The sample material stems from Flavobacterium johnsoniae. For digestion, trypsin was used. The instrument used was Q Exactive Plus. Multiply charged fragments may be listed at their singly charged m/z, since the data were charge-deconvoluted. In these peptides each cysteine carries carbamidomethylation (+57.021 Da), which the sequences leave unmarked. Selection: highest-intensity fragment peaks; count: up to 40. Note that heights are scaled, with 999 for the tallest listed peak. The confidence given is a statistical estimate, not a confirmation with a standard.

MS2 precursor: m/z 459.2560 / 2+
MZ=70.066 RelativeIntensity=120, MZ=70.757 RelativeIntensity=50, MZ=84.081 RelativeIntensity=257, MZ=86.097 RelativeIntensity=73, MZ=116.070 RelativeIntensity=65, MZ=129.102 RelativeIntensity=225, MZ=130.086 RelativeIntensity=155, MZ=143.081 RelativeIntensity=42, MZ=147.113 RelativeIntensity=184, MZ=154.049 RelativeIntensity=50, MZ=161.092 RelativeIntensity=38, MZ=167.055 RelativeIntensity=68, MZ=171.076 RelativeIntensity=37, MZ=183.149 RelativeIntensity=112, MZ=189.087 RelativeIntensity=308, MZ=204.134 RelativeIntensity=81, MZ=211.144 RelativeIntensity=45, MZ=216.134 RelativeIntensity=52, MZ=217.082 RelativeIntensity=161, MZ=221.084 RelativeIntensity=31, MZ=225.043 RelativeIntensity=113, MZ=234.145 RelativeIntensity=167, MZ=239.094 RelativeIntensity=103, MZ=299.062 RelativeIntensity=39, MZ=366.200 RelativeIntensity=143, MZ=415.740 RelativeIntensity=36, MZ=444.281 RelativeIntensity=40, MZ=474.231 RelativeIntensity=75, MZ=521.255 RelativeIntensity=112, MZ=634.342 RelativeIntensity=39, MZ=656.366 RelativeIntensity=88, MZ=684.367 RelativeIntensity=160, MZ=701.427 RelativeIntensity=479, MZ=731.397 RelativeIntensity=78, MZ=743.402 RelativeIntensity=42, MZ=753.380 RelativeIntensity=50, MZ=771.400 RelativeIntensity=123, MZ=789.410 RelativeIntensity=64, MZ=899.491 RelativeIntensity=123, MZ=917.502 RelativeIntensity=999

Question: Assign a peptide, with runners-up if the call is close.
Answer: SETRPLSK [99%]

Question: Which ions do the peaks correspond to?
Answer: 70.07 = P immonium, 84.08 = K-NH3 immonium, 86.10 = L/I immonium, 129.10 = y1-H2O, 130.09 = y1-NH3, 147.11 = y1, 183.15 = int PL-CO, 189.09 = a2, 211.14 = int PL, 216.13 = y2-H2O, 217.08 = b2, 234.15 = y2, 415.74 = y7(2+), 444.28 = y4, 474.23 = b4, 684.37 = b6, 701.43 = y6, 743.40 = a7, 771.40 = b7, 917.50 = precursor

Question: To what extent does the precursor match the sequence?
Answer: Computed m/z 459.2562, giving -0.4 ppm error.

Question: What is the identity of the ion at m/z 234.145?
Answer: The ion at m/z 234.145 is y2, corresponding to the last 2 residues (SK), charge 1+.

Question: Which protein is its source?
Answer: Small ribosomal subunit protein uS17 (rpsQ, A0A1M5L8M4), residues 65 to 72.

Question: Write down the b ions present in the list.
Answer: b2, b4, b6 and b7.